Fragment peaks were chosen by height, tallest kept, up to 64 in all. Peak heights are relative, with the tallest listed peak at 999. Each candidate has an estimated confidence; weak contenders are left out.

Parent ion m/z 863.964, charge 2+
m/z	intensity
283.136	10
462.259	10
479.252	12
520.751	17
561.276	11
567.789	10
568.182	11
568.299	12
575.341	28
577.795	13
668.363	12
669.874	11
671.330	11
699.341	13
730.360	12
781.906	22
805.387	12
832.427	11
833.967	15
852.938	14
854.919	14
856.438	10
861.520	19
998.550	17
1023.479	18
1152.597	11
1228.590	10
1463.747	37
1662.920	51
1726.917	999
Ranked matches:
#1 TIRPM(ox)DHATILESVK 0.60
#2 another sequence or form 0.40
Precursor neutral mass: 1725.913 Da
Interpreted peaks:
462.259,y4
567.789,b10-H2O 2+
575.341,y5
730.360,b6
781.906,b14-H2O 2+
1152.597,b10
1463.747,b13-H2O
1726.917,parent

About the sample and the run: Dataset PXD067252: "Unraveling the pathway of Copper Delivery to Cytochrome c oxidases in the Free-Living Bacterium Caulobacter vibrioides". The sample comes from Caulobacter vibrioides NA1000. Protease: trypsin. Recorded on timsTOF Pro.